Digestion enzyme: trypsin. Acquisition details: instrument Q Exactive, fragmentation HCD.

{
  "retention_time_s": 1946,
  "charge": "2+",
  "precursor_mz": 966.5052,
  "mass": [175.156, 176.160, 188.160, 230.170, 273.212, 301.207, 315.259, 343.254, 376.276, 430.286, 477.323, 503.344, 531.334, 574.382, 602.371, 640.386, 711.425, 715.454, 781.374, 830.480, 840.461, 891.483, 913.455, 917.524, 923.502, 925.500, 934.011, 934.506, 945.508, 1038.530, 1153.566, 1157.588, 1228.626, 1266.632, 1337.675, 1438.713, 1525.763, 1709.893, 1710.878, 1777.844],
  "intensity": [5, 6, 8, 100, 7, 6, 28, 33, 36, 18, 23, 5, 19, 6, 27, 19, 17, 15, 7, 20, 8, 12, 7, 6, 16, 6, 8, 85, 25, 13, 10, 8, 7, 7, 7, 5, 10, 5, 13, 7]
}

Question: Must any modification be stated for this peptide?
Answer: Yes (a TMT 6/10/11-plex tag on the N-terminus, oxidation on M8 and a TMT 6/10/11-plex tag on K13).

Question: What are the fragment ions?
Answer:
230.17	whole tag
934.51	prec-CH4SO++
376.28	y1
343.25	b1
315.26	a1
602.37	b4
945.51	b7
477.32	y2
830.48	b6
640.39	y3
531.33	b3
430.29	b2
711.43	y4
923.50	y6-CH4SO
715.45	b5
1038.53	y7-CH4SO
1525.76	y12-CH4SO
1157.59	b9-CH4SO
840.46	y5
1337.68	y10-CH4SO
1228.63	b10-CH4SO
503.34	a3

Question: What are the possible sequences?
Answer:
- [TMT6plex]-ISTAIDDM[Oxidation]EAYTK[TMT6plex] - secure

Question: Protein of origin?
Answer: Deoxynucleoside triphosphate triphosphohydrolase SAMHD1 (SAMHD1, Q9Y3Z3), residues 409 to 421.

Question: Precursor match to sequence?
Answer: The calculated m/z comes out at 966.5054, for an error of -0.3 ppm.

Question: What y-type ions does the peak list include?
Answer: y1, y2, y3, y4 and y5.

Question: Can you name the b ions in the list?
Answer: b1, b2, b3, b4, b5, b6 and b7.